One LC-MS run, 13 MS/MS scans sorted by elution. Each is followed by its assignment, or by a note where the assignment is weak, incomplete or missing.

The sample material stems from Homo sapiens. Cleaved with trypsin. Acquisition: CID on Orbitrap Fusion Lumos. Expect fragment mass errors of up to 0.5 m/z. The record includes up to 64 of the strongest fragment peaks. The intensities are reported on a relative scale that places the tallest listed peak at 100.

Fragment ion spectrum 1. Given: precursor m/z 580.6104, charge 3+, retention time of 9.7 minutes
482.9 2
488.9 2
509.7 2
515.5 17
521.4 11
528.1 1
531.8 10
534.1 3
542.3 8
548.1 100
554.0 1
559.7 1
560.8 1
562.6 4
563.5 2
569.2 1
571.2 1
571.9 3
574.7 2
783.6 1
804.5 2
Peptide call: (tmt)-QQQQQQQQHSEN
Assignment confidence: tentative
Fragment annotation:
b11^2+: 804.5

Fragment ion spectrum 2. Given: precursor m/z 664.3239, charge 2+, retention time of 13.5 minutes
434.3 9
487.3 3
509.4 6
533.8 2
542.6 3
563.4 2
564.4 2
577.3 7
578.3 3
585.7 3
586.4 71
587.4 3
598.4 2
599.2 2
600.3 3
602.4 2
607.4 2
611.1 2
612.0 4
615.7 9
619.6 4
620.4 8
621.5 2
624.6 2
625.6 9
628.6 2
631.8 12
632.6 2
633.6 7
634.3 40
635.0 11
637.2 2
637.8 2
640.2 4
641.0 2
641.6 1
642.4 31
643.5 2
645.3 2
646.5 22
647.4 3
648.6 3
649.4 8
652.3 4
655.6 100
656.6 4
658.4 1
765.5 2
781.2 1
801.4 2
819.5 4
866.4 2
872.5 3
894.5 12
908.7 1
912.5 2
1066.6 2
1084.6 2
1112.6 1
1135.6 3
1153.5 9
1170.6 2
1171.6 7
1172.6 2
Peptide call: unknown

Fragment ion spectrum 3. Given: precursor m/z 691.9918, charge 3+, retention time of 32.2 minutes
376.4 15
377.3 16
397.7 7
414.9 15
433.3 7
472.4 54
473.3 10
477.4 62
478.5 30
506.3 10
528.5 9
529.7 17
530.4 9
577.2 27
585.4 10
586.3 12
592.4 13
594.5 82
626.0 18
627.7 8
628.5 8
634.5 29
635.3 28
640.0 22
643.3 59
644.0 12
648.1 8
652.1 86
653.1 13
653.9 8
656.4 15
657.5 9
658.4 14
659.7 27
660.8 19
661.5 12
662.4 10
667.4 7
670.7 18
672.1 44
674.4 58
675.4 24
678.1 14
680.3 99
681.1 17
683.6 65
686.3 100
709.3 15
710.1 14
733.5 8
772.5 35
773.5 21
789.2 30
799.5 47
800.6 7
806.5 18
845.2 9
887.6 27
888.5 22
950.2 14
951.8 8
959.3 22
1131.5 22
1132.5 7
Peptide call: (tmt)-RAAEDDEDDDVDTK(tmt) and a sodium ion in place of a proton (+21.982 Da), position not fixed by the fragments
Assignment confidence: good
Taxon: Homo sapiens
Fragment annotation:
y1: 376.4
y6^2+: 472.4
y2: 477.4
b3: 528.5
y7^2+: 529.7
y3: 592.4
y8^2+: 594.5
b9-H2O^2+: 626.0
y9^2+: 652.1
b10-H2O^2+: 683.6
precursor-H2O^3+: 686.3
y10^2+: 709.3
b5: 772.5
b5 isotope: 773.5
b12^2+: 799.5
y5: 806.5
y13^2+: 845.2
b6: 887.6
b8: 1131.5
b8 isotope: 1132.5

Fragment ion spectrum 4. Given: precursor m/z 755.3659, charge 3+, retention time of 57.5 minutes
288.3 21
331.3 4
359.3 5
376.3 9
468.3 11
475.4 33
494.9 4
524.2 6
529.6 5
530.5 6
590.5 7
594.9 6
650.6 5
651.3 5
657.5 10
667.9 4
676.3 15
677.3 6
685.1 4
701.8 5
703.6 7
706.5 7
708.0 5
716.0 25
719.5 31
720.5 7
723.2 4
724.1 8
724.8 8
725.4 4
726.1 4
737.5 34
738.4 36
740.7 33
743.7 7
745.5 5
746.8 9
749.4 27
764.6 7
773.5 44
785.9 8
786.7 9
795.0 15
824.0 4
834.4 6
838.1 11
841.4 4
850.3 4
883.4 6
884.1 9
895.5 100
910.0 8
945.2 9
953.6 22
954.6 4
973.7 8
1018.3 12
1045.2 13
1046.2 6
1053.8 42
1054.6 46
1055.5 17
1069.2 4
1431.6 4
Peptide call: unidentified

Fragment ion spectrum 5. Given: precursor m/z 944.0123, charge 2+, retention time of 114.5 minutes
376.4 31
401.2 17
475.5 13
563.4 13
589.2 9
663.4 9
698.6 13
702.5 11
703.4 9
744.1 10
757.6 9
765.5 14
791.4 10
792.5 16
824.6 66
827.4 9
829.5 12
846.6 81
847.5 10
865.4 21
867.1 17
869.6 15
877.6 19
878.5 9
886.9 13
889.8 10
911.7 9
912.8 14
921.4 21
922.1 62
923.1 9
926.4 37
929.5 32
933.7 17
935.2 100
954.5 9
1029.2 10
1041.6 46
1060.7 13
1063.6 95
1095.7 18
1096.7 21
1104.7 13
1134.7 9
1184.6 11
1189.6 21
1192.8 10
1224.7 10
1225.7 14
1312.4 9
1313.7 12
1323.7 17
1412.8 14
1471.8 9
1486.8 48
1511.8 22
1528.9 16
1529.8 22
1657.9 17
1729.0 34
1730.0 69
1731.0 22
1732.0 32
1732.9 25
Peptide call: (tmt)-EGFVEYTEQ(deam)VVK(tmt)
Assignment confidence: firm
Residues whose order the peaks leave open: T7-E8
Fragment annotation:
y1: 376.4
y2: 475.5
b3: 563.4
b5: 791.4
y6: 933.7
precursor-H2O^2+: 935.2
b6: 954.5
y7: 1096.7
b8: 1184.6
y8: 1225.7
b9: 1313.7
b10: 1412.8
y10: 1471.8
b11: 1511.8
y11: 1528.9

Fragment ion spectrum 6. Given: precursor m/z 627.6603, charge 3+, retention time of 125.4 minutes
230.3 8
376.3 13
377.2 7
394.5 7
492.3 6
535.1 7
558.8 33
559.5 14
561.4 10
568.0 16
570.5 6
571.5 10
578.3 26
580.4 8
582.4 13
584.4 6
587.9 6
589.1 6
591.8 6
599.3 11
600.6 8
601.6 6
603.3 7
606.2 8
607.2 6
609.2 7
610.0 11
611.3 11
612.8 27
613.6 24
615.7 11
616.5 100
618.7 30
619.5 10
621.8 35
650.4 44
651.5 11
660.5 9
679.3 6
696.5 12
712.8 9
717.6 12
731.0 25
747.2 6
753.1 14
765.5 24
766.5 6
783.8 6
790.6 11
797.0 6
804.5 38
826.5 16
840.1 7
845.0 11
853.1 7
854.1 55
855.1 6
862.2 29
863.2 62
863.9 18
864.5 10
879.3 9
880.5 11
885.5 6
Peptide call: (tmt)-FIAVGYVDDTQFVR plus a sodium ion in place of a proton (+21.982 Da), site not determined
Assignment confidence: good
Taxon: Homo sapiens
Fragment annotation:
b8^2+: 558.8
b3: 561.4
y10^2+: 611.3
b9^2+: 616.5
precursor-H2O^3+: 621.8
y5: 650.4
y5 isotope: 651.5
b4: 660.5
y12^2+: 696.5
b5: 717.6
b11^2+: 731.0
y13^2+: 753.1
y6: 765.5
y6 isotope: 766.5
b12^2+: 804.5
b13-H2O^2+: 845.0
b13^2+: 854.1
b6: 880.5

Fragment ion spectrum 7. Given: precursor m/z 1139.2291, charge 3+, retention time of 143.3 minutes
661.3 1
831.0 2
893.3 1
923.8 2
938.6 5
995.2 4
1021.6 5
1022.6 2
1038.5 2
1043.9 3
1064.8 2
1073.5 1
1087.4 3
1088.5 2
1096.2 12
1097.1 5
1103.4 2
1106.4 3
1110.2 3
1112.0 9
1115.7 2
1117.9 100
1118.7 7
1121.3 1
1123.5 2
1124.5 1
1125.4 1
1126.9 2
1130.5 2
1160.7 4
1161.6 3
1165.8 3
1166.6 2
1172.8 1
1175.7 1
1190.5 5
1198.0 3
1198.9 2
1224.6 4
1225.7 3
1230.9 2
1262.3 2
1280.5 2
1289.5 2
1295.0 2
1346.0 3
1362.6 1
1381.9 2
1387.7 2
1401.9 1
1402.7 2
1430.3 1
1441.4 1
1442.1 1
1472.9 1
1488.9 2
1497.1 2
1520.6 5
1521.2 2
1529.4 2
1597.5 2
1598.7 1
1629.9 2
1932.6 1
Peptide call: (tmt)-QLYEEEIRELQSQISDTSVVLSM(ox)DNSR with an M+1 precursor
Assignment confidence: speculative
Lower-ranked matches: (tmt)-QLYEEEIRELQSQISDTSVVLSM(ox)DN(deam)SR (speculative); (tmt)-QLYEEEIRELQSQ(deam)ISDTSVVLSM(ox)DNSR (speculative); (tmt)-Q(deam)LYEEEIRELQSQISDTSVVLSM(ox)DNSR (speculative)
Fragment annotation for the leading candidate:
b13^2+: 938.6
b14^2+: 995.2
b6: 1021.6
b6 isotope: 1022.6
b16^2+: 1096.2
y10: 1123.5
y10 isotope: 1124.5
y21^2+: 1198.0
y11: 1224.6
y11 isotope: 1225.7
b20^2+: 1289.5
b21^2+: 1346.0
b9-NH3: 1402.7

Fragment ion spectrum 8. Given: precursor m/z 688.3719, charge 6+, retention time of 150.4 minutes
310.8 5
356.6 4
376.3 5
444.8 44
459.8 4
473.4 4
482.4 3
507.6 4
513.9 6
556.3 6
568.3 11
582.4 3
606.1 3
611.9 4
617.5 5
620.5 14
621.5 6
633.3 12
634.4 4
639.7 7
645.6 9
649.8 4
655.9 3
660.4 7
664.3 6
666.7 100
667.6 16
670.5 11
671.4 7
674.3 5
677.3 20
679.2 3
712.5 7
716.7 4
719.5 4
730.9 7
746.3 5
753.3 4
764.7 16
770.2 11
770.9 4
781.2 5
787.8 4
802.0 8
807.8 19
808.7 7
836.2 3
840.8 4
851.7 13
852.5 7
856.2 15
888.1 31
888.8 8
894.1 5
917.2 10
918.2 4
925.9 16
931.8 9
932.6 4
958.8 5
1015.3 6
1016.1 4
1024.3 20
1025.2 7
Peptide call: (tmt)-VNLFTDFDK(tmt)YMTISDEWDIPEK(tmt)QPFK(tmt) with an M+2 precursor
Assignment confidence: firm
Taxon: Homo sapiens
Residues whose order the peaks leave open: V1-L3, F4-K9, T12-I13, S14-I19, P20-Q23, P24-F25
Fragment annotation:
y1: 376.3
b3: 556.3
y3: 620.5
y3 isotope: 621.5
y7^2+: 666.7
y15^3+: 764.7
b9^2+: 770.2
b10^2+: 851.7
b11^2+: 917.2
b13^2+: 1024.3

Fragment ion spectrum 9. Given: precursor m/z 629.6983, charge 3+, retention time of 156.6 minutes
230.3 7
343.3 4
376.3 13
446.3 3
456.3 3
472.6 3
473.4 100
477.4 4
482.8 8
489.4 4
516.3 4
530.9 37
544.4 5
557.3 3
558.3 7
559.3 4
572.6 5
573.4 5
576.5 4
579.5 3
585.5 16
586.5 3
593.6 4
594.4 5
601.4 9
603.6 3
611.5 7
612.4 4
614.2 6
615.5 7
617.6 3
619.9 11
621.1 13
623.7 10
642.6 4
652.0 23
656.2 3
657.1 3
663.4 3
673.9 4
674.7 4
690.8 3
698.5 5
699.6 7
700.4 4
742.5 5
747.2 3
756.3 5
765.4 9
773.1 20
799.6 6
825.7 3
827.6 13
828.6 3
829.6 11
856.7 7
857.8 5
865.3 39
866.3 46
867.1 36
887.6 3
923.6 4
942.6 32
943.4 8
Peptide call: (tmt)-ILEIEDLFSSLK(tmt) with a sodium ion in place of a proton (+21.982 Da); the site is not settled
Assignment confidence: good
Taxon: Homo sapiens
Fragment annotation:
b1: 343.3
y1: 376.3
b2: 456.3
y2: 489.4
y7^2+: 530.9
y3: 576.5
b3: 585.5
b3 isotope: 586.5
precursor-H2O^3+: 623.7
y9^2+: 652.0
y4: 663.4
b4: 698.5
y11^2+: 773.1
b5: 827.6
b5 isotope: 828.6
y6: 923.6

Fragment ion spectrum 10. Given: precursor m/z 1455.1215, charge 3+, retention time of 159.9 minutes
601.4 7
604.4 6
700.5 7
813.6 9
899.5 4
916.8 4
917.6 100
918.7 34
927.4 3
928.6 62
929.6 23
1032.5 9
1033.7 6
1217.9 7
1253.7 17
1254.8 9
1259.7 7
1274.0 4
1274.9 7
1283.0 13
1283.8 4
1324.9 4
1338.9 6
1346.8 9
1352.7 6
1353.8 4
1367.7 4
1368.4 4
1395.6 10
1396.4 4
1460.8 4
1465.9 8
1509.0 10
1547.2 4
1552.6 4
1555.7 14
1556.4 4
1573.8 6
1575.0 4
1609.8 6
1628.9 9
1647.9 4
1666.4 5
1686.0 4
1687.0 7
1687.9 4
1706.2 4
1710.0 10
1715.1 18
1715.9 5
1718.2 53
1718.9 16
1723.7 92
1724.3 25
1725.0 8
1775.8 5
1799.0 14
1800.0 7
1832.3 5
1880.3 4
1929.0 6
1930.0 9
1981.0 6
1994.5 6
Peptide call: (tmt)-SLGNVIDPLDVIYGISLQ(deam)GLHNQLLNSNLDPSEVEK(tmt)
Assignment confidence: tentative
Lower-ranked matches: (tmt)-SLGNVIDPLDVIYGISLQGLHN(deam)QLLNSNLDPSEVEK(tmt) (speculative); (tmt)-SLGNVIDPLDVIYGISLQGLHNQ(deam)LLNSNLDPSEVEK(tmt) (speculative)
Taxon: Homo sapiens
Fragment annotation for the leading candidate:
b4: 601.4
y3: 604.4
b5: 700.5
b6: 813.6
y6: 917.6
y6 isotope: 918.7
b7: 928.6
b7 isotope: 929.6
y7: 1032.5
b10: 1253.7
b10 isotope: 1254.8
y9: 1259.7
y21^2+: 1283.0
y10: 1346.8
b11: 1352.7
b11 isotope: 1353.8
y23^2+: 1368.4
b24^2+: 1395.6
y11: 1460.8
b12: 1465.9
y26^2+: 1555.7
y12: 1573.8
y12 isotope: 1575.0
b13: 1628.9
b29^2+: 1666.4
b14: 1686.0
y13: 1687.0
y13 isotope: 1687.9
b30-H2O^2+: 1715.1
y29^2+: 1718.2
b30^2+: 1723.7
b15: 1799.0
b15 isotope: 1800.0
y15: 1929.0
b34^2+ or y33-H2O^2+: 1930.0
b35^2+: 1994.5

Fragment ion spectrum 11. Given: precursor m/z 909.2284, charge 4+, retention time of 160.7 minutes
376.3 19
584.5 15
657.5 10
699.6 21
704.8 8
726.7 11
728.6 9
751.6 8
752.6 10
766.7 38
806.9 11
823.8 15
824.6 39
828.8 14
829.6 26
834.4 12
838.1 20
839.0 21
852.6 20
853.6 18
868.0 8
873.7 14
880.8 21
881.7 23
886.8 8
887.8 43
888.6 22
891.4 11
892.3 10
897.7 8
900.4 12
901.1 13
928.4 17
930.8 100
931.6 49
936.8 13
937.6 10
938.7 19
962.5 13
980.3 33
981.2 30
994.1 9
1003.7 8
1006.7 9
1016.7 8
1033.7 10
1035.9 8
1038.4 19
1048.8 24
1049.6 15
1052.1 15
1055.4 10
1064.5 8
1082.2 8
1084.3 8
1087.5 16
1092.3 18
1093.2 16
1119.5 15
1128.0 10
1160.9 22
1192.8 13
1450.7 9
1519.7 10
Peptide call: (tmt)-DLC(cam)FSPGLMEASHVVNDVNEAVQLVFRK(tmt) with an M+1 precursor
Assignment confidence: fair
Lower-ranked matches: (tmt)-DLC(cam)FSPGLMEASHVVN(deam)DVNEAVQLVFRK(tmt) (speculative)
Taxon: Homo sapiens
Fragment annotation for the leading candidate:
y1: 376.3
y16^3+: 699.6
y17^3+: 728.6
y11^2+: 766.7
b5-H2O: 834.4
b13^2+: 838.1
y20^3+: 839.0
b5: 852.6
b14^2+: 887.8
y5: 891.4
y14^2+: 930.8
y15^2+: 980.3
b16^2+: 994.1
y16^2+: 1048.8
b8: 1119.5
y18^2+: 1128.0
b11: 1450.7
b12-H2O: 1519.7

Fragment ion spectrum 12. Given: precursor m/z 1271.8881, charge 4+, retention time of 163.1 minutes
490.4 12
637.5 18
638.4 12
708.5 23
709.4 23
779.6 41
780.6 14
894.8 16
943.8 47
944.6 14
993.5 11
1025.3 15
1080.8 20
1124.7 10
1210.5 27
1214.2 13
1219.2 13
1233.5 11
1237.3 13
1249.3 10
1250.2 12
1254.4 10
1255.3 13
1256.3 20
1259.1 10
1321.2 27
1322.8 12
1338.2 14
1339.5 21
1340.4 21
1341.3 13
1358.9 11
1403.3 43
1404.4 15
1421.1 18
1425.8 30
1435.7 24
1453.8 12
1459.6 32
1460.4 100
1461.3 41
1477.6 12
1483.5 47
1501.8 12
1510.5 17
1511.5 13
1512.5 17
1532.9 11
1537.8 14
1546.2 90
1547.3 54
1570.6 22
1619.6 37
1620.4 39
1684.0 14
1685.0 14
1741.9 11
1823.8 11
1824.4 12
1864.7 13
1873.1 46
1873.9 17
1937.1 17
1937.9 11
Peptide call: (tmt)-LQIQC(cam)VVEDDK(tmt)VGTDM(ox)LEEQITAFEDYVQSMDVAAFNK(tmt) with an M+2 precursor
Assignment confidence: speculative
Lower-ranked matches: (tmt)-LQ(deam)IQC(cam)VVEDDK(tmt)VGTDM(ox)LEEQITAFEDYVQSMDVAAFNK(tmt) with an M+1 precursor (speculative); (tmt)-LQIQ(deam)C(cam)VVEDDK(tmt)VGTDM(ox)LEEQITAFEDYVQSMDVAAFNK(tmt) with an M+1 precursor (speculative)
Taxon: Homo sapiens
Fragment annotation for the leading candidate:
y2: 490.4
y3: 637.5
y4: 708.5
y5: 779.6
y5 isotope: 780.6
b12^2+: 943.8
y7: 993.5
y8: 1124.7
b17^2+: 1210.5
y10-NH3: 1322.8
b19^2+: 1339.5
b20^2+: 1403.3
y23-H2O^2+: 1453.8
b21^2+: 1459.6
b22^2+: 1510.5
b23^2+: 1546.2
b24^2+: 1619.6
b25^2+: 1684.0

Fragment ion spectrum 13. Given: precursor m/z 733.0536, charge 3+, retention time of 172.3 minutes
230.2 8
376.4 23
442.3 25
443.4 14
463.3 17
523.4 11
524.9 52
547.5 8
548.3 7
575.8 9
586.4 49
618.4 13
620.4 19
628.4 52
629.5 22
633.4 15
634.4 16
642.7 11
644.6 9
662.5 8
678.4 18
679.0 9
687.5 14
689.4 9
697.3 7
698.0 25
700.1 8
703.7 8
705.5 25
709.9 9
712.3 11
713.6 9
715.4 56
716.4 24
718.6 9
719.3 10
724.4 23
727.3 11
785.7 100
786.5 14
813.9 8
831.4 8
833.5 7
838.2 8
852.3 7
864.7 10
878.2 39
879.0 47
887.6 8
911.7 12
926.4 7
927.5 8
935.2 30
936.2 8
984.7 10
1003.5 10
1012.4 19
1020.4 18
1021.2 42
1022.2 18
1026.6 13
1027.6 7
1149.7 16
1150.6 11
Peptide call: (tmt)-VNPTVFFDIAVDGEPLGR and a sodium ion in place of a proton (+21.982 Da), position not fixed by the fragments
Assignment confidence: tentative
Fragment annotation:
y4: 442.3
b3-NH3: 523.4
y10^2+: 524.9
y6: 628.4
y6 isotope: 629.5
precursor-H2O^3+: 727.3
b12^2+: 785.7
b13^2+: 813.9
y16^2+: 878.2
b6: 887.6
y17^2+: 935.2
b17^2+: 1012.4
b8: 1149.7
b8 isotope: 1150.6